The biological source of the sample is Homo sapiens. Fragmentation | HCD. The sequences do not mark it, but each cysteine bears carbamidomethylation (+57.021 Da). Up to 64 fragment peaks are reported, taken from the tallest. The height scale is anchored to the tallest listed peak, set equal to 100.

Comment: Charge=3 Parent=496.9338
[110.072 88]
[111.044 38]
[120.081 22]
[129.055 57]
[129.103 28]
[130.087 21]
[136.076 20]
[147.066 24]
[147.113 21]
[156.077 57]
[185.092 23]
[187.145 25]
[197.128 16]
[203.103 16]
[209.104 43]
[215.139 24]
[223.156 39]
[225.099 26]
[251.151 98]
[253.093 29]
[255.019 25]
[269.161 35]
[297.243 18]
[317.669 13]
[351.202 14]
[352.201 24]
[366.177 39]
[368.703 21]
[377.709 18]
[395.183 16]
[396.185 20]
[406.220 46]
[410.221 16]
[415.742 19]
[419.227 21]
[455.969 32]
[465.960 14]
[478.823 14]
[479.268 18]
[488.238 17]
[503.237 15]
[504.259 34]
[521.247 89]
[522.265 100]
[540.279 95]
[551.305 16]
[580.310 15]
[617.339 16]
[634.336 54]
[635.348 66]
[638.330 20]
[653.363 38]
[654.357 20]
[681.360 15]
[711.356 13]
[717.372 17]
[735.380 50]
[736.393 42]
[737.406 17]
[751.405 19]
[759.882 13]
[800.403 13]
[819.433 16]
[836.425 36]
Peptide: HLTTSITTLN(+0.98)HLH - very high
Calculated mass: 1487.7732 Da
Precursor error: +4.2 ppm
Intensity explained: 64%
Protein match: Vacuolar protein sorting-associated protein 53 homolog (VPS53, Q5VIR6)
Taxon: Homo sapiens
Fragment annotation: 110.072: H immonium, 156.077: y1, 185.092: internal TT-H2O, 187.145: internal LT-CO, 197.128: internal LT-H2O, 203.103: internal TT, 215.139: internal LT, 223.156: a2, 225.099: internal N(+0.98)H-CO, 251.151: b2, 253.093: internal N(+0.98)H, 269.161: y2, 317.669: y5++, 352.201: b3, 366.177: internal LN(+0.98)H, 368.703: b7-H2O++, 377.709: b7++, 406.220: y3, 419.227: b8-H2O++, 503.237: y4-H2O, 521.247: y4, 522.265: b5-H2O, 540.279: b5, 634.336: y5, 635.348: b6-H2O, 653.363: b6, 717.372: y6-H2O, 735.380: y6, 736.393: b7-H2O, 836.425: y7